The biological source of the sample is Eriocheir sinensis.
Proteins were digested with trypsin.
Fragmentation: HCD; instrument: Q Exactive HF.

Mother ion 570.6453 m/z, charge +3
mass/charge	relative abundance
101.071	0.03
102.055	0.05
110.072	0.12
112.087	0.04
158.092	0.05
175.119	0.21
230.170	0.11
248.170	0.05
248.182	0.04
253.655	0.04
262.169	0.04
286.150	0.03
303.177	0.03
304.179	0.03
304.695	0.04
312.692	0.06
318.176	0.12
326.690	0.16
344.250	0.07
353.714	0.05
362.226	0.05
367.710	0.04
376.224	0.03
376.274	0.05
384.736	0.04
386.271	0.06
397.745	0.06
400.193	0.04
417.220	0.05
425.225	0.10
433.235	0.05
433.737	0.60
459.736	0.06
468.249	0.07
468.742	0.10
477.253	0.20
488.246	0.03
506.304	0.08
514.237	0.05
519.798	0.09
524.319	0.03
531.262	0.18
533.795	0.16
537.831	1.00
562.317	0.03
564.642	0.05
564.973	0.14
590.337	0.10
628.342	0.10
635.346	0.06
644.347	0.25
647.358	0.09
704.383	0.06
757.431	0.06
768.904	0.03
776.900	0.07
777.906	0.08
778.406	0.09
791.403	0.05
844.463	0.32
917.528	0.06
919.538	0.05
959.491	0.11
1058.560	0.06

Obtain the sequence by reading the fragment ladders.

Neutral precursor mass: 1708.914 Da, from m/z 570.6453 at charge 3+.

y series, read from the C-terminus, starting from water plus a proton (19.018):
y1 175.119: +156.101 = R
y2 303.177: +128.058 = Q
y3 417.220: +114.043 = N
y4 531.262: +114.042 = N
y5 644.347: +113.085 = L/I
y6 757.431: +113.084 = L/I
y7 844.463: +87.032 = S
y8 959.491: +115.028 = D
y9 1058.560: +99.069 = V
Whole peptide (MH+) minus the last y ion: 651.36 = a gap, not read here

That gives (651.36 Da)VDSLLNNQR; these steps do not settle the rest. Mass does not tell L from I, so L stands for either.

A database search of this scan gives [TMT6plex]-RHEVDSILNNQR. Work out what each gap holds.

The gap of 651.36 is [TMT6plex]-RHE, calculated 651.366.
Its calculated mass is 1708.917 Da, and the precursor gives 1708.914.

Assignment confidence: high
Peak assignments: Imm-Q 101.071; Imm-E 102.055; Imm-H 110.072; Imm-R-NH3 112.087; y1-NH3 158.092; y1 175.119; tag ion 230.170; b2-NH3(2+) 253.655; b2(2+) 262.169; y2-NH3 286.150; y2 303.177; b3-NH3(2+) 318.176; b3(2+) 326.690; b4-NH3(2+) 367.710; b4(2+) 376.224; b1 386.271; y3-NH3 400.193; y3 417.220; b5-NH3(2+) 425.225; b5(2+) 433.737; b6-H2O(2+) 468.249; b6-NH3(2+) 468.742; b6(2+) 477.253; b2-NH3 506.304; y4-NH3 514.237; y4 531.262; b7(2+) 533.795; parent-H2O(3+) 564.642; parent-NH3(3+) 564.973; b8(2+) 590.337; b3-NH3 635.346; y5 644.347; b9(2+) 647.358; b10(2+) 704.383; y6 757.431; y7 844.463; y8 959.491; y9 1058.560